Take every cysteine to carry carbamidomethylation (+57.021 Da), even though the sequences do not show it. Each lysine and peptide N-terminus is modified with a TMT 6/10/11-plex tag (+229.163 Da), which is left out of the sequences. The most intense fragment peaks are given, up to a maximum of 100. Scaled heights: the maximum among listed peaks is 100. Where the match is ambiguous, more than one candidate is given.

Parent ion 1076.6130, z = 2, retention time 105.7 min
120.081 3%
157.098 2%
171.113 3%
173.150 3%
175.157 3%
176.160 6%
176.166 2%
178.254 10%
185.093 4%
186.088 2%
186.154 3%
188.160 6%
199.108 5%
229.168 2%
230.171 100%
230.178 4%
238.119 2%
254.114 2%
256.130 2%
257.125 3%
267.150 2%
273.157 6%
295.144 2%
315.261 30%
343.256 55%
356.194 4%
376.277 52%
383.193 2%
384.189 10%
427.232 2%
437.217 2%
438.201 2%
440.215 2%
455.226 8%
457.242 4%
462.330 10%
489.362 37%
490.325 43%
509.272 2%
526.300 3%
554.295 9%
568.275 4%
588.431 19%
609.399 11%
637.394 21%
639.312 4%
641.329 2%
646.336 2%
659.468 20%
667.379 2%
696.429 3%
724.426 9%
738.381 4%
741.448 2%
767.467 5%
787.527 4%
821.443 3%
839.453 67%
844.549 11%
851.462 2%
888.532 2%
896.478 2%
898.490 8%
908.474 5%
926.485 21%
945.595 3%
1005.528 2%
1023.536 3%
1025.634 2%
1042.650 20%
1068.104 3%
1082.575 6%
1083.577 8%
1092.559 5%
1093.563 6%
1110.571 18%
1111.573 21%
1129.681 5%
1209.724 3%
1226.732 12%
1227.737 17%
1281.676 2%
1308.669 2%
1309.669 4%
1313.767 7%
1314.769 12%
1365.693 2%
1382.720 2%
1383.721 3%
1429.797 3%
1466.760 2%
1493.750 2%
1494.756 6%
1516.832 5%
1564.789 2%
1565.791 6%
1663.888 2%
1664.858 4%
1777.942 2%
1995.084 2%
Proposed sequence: LFFSDSPSPTGQAVIK
Assignment confidence: firm, 99%
Next best: nothing close
Modified residues: only the fixed ones | Precursor error: +6.2 ppm | Explained intensity: 84% | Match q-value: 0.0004 | Source protein: Flagellar protein FliL (Dhaf_4144, B8FTR0) | Neutral mass: 2151.211 Da
Annotation: 376.277: y1 +K, 489.362: y2 +I, 588.431: y3 +V, 659.468: y4 +A, 787.527: y5 +Q, 844.549: y6 +G, 945.595: y7 +T, 1042.650: y8 +P, 1129.681: y9 +S, 1226.732: y10 +P, 1313.767: y11 +S, 343.256: b1 +L, 490.325: b2 +F, 637.394: b3 +F, 724.426: b4 +S, 839.453: b5 +D, 926.485: b6 +S, 1023.536: b7 +P, 1110.571: b8 +S, 1308.669: b10 +PT, 1365.693: b11 +G, 1493.750: b12 +Q, 1564.789: b13 +A, 896.478: y15-H2O++, 821.443: b5-H2O, 908.474: b6-H2O, 1005.528: b7-H2O, 1092.559: b8-H2O, 315.261: a1, 462.330: a2, 609.399: a3, 696.429: a4, 898.490: a6, 1082.575: a8, 1068.104: parent-NH3++, 157.098: internal SP-CO, 171.113: internal AV, 185.093: internal SP, 186.088: internal GQ, 199.108: internal PT, 238.119: internal PTG-H2O, 256.130: internal PTG, 257.125: internal GQA, 267.150: internal FF-CO, 295.144: internal FF, 356.194: internal GQAV, 383.193: internal PSPT, 384.189: internal PTGQ, 440.215: internal PSPTG, 455.226: internal PTGQA, 554.295: internal PTGQAV, 568.275: internal PSPTGQ, 120.081: imm(F), 230.171: intact tag, 1083.577: a8 isotope, 1093.563: b8-H2O isotope, 1111.573: b8 isotope, 1227.737: y10 isotope

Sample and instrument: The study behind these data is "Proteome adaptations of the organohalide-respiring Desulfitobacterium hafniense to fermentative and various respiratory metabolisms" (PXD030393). Biological source: Desulfitobacterium hafniense DCB-2. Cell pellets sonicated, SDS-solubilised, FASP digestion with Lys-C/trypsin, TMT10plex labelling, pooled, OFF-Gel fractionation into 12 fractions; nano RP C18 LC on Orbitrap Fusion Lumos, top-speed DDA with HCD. enzyme=trypsin. Mass spectrometer Orbitrap Fusion Lumos, fragmentation HCD.